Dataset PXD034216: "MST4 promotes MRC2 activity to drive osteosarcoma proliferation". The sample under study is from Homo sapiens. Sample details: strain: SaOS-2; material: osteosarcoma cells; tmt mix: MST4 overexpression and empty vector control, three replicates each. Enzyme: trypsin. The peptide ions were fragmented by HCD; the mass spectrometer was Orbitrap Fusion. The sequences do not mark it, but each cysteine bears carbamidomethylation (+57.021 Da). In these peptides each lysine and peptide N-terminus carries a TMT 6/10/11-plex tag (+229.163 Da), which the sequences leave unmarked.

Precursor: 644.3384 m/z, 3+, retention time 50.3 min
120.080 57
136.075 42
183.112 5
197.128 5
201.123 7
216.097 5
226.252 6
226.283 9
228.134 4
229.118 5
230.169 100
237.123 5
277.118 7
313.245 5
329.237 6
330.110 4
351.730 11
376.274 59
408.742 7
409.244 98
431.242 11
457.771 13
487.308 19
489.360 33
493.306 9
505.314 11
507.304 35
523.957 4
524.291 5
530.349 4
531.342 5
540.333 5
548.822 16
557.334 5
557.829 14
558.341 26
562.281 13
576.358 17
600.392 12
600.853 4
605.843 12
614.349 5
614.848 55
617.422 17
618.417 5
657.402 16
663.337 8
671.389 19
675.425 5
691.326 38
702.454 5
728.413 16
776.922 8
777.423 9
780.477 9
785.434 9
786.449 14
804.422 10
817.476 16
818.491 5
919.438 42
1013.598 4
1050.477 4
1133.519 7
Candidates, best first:
* SNMEIDMTYQLK, secure
PTMs: only the fixed ones
Calculated monoisotopic mass: 1929.9946 Da
Mass error: -0.6 ppm
Cleavages seen: 10 of 11
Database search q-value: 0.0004
Species: Homo sapiens
Neutral mass: 1929.993 Da
Order not shown by the fragments: S1-N2
Assignments:
imm Y	136.075
tag ion	230.169
y1	376.274
b2	431.242
y2	489.360
b3	562.281
y3-NH3	600.392
y3	617.422
b4	691.326
y4	780.477
b5	804.422
b6	919.438
b7	1050.477
b8-H2O	1133.519